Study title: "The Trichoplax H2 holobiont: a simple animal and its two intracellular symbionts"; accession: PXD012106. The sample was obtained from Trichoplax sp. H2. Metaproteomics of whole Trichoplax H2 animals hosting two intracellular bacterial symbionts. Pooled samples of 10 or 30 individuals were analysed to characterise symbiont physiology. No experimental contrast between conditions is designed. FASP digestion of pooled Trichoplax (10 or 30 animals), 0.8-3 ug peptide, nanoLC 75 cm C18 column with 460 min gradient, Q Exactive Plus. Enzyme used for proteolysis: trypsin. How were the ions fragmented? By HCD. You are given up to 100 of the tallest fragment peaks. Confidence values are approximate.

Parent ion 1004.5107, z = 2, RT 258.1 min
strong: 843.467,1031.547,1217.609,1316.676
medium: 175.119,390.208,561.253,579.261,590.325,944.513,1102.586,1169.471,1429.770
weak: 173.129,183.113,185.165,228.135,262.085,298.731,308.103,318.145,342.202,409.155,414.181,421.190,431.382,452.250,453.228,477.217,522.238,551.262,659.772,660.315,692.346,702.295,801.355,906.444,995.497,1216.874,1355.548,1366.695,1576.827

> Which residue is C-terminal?
R = arginine.

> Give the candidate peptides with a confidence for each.
GITC[Carbamidomethyl]FIVDASTPGVTVSQR
Confidence in the match: almost certain

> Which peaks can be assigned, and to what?
175.119 = y1, 390.208 = y3, 590.325 = y5, 843.467 = y8, 944.513 = y9, 1031.547 = y10, 1102.586 = y11, 1217.609 = y12, 1316.676 = y13, 1429.770 = y14, 1576.827 = y15, 579.261 = b5, 692.346 = b6, 906.444 = b8, 414.181 = b4-H2O, 561.253 = b5-H2O, 551.262 = a5, 995.497 = precursor-H2O++, 262.085 = TC[Carbamidomethyl] internal, 409.155 = TC[Carbamidomethyl]F internal, 421.190 = C[Carbamidomethyl]FI internal, 522.238 = ITC[Carbamidomethyl]F internal